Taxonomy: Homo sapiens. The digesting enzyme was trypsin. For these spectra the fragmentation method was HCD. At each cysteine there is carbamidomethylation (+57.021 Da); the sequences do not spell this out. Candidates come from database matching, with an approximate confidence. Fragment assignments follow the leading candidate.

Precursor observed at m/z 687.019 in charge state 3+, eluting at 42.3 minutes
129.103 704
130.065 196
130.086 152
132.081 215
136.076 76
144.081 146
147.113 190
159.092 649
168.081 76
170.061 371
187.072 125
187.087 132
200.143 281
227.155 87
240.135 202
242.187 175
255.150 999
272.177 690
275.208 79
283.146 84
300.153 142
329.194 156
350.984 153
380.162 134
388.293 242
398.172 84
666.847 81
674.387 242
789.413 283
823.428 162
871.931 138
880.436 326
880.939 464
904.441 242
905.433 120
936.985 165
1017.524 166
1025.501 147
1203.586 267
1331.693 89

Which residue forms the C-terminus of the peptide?
That is lysine (K).

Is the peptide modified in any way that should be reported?
Modifications to report: none.

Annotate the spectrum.
| m/z | ion |
|---|---|
| 129.103 | y1-H2O+ |
| 130.086 | y1-NH3+ |
| 147.113 | y1+ |
| 159.092 | immonium W |
| 187.072 | int(DA) |
| 242.187 | int(LK) |
| 272.177 | a2+ |
| 275.208 | y2+ |
| 388.293 | y3+ |
| 674.387 | y6+ |
| 789.413 | y7+ |
| 871.931 | y16-NH3++ |
| 880.436 | y16++ |
| 880.939 | y16++ isotope |
| 904.441 | y8+ |
| 936.985 | y17++ |
| 1017.524 | y9+ |
| 1025.501 | b9-NH3+ |
| 1203.586 | y11+ |
| 1331.693 | y12+ |

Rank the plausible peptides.
* WLDALEKGELDDNGDLKK (near certain, 99%)

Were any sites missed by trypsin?
The number of missed sites is 2: after K7 and K17.

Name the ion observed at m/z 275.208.
The peak at m/z 275.208 is the ion y2+, which here means the last 2 residues (KK), charge 1+.

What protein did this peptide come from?
INO80 complex subunit B (INO80B, Q9C086), residues 152 to 169.

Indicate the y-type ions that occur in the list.
y1, y2, y3, y6, y7, y8, y9, y11, y12, y16 and y17.